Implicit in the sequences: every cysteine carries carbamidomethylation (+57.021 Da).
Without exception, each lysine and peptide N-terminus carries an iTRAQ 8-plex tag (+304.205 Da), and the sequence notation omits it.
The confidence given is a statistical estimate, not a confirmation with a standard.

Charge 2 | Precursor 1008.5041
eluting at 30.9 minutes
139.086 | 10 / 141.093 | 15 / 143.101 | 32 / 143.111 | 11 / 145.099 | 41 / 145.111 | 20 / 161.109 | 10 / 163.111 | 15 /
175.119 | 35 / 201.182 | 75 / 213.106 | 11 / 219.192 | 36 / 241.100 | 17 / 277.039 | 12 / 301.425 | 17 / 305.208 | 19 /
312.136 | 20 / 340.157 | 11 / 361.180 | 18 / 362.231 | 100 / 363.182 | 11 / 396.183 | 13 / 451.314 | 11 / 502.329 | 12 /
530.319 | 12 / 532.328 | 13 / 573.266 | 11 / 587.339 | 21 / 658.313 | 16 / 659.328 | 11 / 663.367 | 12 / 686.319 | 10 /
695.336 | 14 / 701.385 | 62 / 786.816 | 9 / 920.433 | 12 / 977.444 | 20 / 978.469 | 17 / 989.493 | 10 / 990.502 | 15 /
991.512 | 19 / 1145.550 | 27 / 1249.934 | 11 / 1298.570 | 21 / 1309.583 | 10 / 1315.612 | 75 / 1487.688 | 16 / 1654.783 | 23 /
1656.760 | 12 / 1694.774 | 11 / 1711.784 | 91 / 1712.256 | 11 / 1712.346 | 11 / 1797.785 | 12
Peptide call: GPAGNP[+15.9949]GPAGPQGFQGMR (75%)
Measured neutral mass: 2014.994 Da
Ion assignments: 175.119 = y1, 363.182 = y3, 695.336 = y6, 920.433 = y8, 977.444 = y9, 1145.550 = y11, 573.266 = y11 2+, 1315.612 = y13, 658.313 = y13 2+, 1654.783 = y17, 362.231 = b1, 530.319 = b3, 587.339 = b4, 701.385 = b5, 1298.570 = y13-NH3, 502.329 = a3, 340.157 = int PAGN, 396.183 = int P[+15.9949]GPAG

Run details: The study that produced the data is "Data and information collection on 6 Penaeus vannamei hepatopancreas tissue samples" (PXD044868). Taxon: Penaeus vannamei. The sample: material: hepatopancreas; treatment: white spot syndrome virus infection; time: 12 h post infection. Proteolysis: trypsin. The experiment used Q Exactive HF as its mass spectrometer.